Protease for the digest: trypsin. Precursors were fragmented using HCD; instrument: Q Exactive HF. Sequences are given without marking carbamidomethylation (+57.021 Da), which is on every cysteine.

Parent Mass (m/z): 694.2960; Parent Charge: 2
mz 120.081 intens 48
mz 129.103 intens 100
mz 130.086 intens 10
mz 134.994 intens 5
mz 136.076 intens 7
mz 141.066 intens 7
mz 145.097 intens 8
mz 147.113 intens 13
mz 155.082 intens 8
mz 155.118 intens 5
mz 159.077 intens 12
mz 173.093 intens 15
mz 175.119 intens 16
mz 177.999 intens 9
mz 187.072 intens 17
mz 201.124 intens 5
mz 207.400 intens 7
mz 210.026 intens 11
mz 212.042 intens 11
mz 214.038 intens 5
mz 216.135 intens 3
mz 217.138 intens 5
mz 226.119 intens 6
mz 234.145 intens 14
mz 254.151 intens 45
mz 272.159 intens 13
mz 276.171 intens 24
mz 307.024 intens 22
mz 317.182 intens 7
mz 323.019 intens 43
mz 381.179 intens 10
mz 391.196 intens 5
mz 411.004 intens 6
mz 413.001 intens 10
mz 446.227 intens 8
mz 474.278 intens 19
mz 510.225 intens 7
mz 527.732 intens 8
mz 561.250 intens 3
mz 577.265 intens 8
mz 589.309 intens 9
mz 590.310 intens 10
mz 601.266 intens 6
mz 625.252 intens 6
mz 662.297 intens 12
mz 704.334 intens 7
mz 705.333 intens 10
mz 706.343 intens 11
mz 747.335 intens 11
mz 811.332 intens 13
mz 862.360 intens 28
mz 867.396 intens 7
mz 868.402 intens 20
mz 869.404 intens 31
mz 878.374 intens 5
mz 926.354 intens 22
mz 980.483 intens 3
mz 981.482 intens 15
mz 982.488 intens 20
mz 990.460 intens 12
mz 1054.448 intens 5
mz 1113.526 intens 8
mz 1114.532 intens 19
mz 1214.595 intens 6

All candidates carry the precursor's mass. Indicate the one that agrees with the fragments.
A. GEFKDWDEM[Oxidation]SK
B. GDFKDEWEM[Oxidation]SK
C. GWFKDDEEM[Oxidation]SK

Candidate A: GEFKDWDEM[Oxidation]SK. Series b and y, matched ions: 13 for A, 5 for B and 5 for C.

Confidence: confident
Ions assigned: 120.081 F immonium, 129.103 y1-H2O, 130.086 y1-NH3, 147.113 y1, 159.077 a2, 187.072 b2, 216.135 y2-H2O, 234.145 y2, 317.182 y3-CH4SO, 381.179 y3, 391.196 internal-FKD, 446.227 y4-CH4SO, 510.225 y4, 527.732 y8^2, 561.250 y5-CH4SO, 577.265 b5, 601.266 y9^2, 625.252 y5, 662.297 p-CH4SO^2, 747.335 y6-CH4SO, 811.332 y6, 862.360 y7-CH4SO, 878.374 b7, 926.354 y7, 990.460 y8-CH4SO, 1054.448 y8